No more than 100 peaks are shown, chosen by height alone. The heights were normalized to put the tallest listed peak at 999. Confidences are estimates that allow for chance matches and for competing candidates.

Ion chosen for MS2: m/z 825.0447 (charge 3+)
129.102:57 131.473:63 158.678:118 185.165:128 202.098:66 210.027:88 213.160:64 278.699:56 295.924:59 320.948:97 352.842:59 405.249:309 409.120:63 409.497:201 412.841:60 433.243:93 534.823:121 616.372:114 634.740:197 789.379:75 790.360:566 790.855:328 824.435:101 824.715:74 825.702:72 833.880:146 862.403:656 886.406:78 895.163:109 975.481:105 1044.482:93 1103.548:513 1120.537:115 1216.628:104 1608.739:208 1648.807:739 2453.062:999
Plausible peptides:
- TC[+57.0215]M[+15.9949]IATISPGM[+15.9949]ASC[+57.0215]ENTLNTLR (tentative)
Neutral mass: 2472.112 Da
Identified fragments: y5 (616.372), y9 (1120.537), y14++ (790.360), y15++ (833.880), b3 (409.120), y14++ isotope (790.855)

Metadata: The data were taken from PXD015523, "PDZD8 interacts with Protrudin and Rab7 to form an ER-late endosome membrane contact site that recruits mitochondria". The sample analysed here came from Homo sapiens. The study identifies interaction partners of the ER protein PDZD8 and of Protrudin (ZFYVE27) to characterise an ER–late endosome membrane contact site. Endogenous proteins were immunoprecipitated from crosslinked HCT116 cells with anti-PDZD8 or anti-Protrudin antibodies, or without antibody as control, in three biological replicates each, and analysed by label-free mass spectrometry. Cleavage enzyme: trypsin. MS instrument: Q Exactive Plus. Peaks come from MaxQuant's processed lists, in which most multiply charged fragments are given as 1+.